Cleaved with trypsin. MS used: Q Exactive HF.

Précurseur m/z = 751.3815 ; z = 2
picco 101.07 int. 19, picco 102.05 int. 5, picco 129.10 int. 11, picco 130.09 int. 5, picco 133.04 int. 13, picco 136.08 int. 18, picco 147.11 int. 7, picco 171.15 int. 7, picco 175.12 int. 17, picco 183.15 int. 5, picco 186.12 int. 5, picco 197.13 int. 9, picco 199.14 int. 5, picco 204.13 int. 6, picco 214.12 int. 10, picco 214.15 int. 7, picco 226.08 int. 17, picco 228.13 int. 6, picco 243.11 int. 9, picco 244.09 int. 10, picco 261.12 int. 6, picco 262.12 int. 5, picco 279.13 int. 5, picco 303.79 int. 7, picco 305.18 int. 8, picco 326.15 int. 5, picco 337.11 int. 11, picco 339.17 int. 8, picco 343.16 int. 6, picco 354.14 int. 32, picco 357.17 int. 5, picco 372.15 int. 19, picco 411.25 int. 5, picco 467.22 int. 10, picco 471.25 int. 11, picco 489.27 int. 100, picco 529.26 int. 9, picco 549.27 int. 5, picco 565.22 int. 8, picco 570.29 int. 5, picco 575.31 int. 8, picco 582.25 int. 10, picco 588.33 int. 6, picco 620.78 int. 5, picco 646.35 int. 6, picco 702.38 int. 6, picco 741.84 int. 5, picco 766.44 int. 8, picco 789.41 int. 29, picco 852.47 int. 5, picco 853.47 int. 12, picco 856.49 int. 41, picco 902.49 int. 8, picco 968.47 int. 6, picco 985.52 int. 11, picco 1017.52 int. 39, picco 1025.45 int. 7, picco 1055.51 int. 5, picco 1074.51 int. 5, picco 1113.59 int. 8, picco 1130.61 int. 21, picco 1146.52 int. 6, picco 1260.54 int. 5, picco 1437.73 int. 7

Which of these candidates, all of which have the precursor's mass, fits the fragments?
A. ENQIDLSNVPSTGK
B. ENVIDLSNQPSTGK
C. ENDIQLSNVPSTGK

Answer: A, ENQIDLSNVPSTGK. Ion matches (b and y): 12 for A, 6 for B and 9 for C.

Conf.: 99%
Ions assigned: 101.07 = immonium Q, 102.05 = a1, 129.10 = y1-H2O, 130.09 = y1-NH3, 147.11 = y1, 186.12 = y2-H2O, 197.13 = VP internal, 204.13 = y2, 214.12 = NV internal, 226.08 = b2-H2O, 243.11 = NQ internal, 244.09 = b2, 305.18 = y3, 343.16 = PSTG internal, 354.14 = b3-H2O, 357.17 = QID internal, 372.15 = b3, 467.22 = b4-H2O, 471.25 = y5-H2O, 489.27 = y5, 582.25 = b5-H2O, 588.33 = y6, 702.38 = y7, 789.41 = y8, 902.49 = y9, 1017.52 = y10, 1130.61 = y11